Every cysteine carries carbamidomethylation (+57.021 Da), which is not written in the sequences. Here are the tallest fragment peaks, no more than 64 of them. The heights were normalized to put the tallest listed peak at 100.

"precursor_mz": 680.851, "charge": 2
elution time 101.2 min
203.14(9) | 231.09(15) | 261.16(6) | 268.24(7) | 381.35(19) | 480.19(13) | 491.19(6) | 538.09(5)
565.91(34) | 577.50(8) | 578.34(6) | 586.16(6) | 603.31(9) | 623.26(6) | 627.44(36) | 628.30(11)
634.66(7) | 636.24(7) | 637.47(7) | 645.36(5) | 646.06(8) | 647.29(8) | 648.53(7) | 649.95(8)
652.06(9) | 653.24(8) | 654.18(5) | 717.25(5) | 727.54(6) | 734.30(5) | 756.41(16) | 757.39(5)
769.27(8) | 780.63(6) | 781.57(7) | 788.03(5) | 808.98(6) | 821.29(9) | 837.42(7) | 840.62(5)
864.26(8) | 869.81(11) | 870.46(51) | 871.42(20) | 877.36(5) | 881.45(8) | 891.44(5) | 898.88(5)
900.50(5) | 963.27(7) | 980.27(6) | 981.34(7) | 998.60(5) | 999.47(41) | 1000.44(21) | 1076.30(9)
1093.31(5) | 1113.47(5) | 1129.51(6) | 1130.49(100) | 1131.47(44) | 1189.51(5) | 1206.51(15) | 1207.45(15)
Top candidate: TEMENEFVLIK[+8.0142] - 0.99
Mods: a heavy SILAC label on K11
Monoisotopic mass: 1359.6836 Da
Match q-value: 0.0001
Protein's organism: Homo sapiens
Residues the ladder does not order: T1-E2
Peak assignments: y(2)+ 268.24 | y(3)+ 381.35 | y(4)+ 480.19 | y(5)+ 627.44 | y(6)+ 756.41 | y(7)+ 870.46 | y(8)+ 999.47 | y(9)+ 1130.49 | y(9)++ 565.91 | b(2)+ 231.09 | b(4)+ 491.19 | b(6)+ 734.30 | b(7)+ 881.45 | b(8)+ 980.27 | b(9)+ 1093.31 | b(10)+ 1206.51 | y(9)-NH3+ 1113.47 | b(6)-NH3+ 717.25 | b(7)-NH3+ 864.26 | b(8)-NH3+ 963.27 | b(9)-NH3+ 1076.30 | b(10)-NH3+ 1189.51 | a(2)+ 203.14 | y(5)+ iso1 628.30 | y(6)+ iso1 757.39 | y(7)+ iso1 871.42 | y(8)+ iso1 1000.44 | y(9)+ iso1 1131.47

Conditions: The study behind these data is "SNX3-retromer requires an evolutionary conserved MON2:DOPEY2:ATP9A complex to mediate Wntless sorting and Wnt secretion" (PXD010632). Source species: Homo sapiens. The sample: strain: RPE-1; material: cell lysate; extract: GFP nanotrap immunoprecipitation; silac channels: GFP (light), GFP-SNX3 (medium), GFP-SNX12 (heavy). Enzyme used for proteolysis: trypsin. For these measurements the instrument was LTQ Orbitrap Velos and fragmentation was done by CID. Expect fragment mass errors of up to 0.5 m/z.